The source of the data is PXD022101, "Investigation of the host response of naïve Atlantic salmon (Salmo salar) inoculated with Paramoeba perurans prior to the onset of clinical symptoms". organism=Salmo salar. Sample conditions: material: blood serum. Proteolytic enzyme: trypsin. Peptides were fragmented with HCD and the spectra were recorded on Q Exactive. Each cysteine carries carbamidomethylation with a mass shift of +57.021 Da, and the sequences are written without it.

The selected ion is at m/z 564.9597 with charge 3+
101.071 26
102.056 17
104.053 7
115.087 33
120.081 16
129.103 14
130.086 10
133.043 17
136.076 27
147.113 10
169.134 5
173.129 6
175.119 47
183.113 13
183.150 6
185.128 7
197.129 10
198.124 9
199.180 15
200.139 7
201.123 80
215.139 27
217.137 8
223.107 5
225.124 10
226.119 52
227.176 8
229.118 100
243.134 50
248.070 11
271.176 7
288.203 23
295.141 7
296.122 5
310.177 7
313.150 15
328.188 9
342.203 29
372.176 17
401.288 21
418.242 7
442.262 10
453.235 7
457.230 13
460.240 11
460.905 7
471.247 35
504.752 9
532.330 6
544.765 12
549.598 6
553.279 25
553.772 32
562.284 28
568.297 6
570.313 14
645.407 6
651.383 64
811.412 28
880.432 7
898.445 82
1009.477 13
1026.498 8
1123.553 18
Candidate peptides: {"VEIEVPQSCSYILR": 0.99}
Modified residues: only the fixed ones
Elemental formula: C74H121N19O24S
Monoisotopic mass: 1691.8553 Da
Explained intensity: 80%
Backbone bonds with an ion: 11 of 13
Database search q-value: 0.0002
Observed mass: 1691.857 Da
Peak annotations:
101.071 26 immonium Q
102.056 17 immonium E
104.053 7 n/a
115.087 33 n/a
120.081 16 n/a
129.103 14 n/a
130.086 10 n/a
133.043 17 immonium C(cam)
136.076 27 immonium Y
147.113 10 n/a
169.134 5 internal-VP-CO
173.129 6 n/a
175.119 47 y1
183.113 13 n/a
183.150 6 n/a
185.128 7 n/a
197.129 10 internal-VP
198.124 9 internal-PQ-CO
199.180 15 internal-IL-CO
200.139 7 n/a
201.123 80 a2
215.139 27 internal-EI-CO
217.137 8 n/a
223.107 5 n/a
225.124 10 internal-EI-H2O
226.119 52 internal-PQ
227.176 8 internal-IL
229.118 100 b2
243.134 50 internal-EI
248.070 11 internal-SC
271.176 7 y2-NH3
288.203 23 y2
295.141 7 internal-PQS-H2O
296.122 5 n/a
310.177 7 n/a
313.150 15 internal-PQS
328.188 9 n/a
342.203 29 b3
372.176 17 internal-EIE
401.288 21 y3
418.242 7 n/a
442.262 10 n/a
453.235 7 b4-H2O
457.230 13 n/a
460.240 11 n/a
460.905 7 n/a
471.247 35 b4
504.752 9 y8-H2O++
532.330 6 n/a
544.765 12 n/a
549.598 6 n/a
553.279 25 y9-H2O++
553.772 32 y9-NH3++
562.284 28 y9++
568.297 6 n/a
570.313 14 b5
645.407 6 n/a
651.383 64 y5
811.412 28 y6
880.432 7 y7-H2O
898.445 82 y7
1009.477 13 y8-NH3
1026.498 8 y8
1123.553 18 y9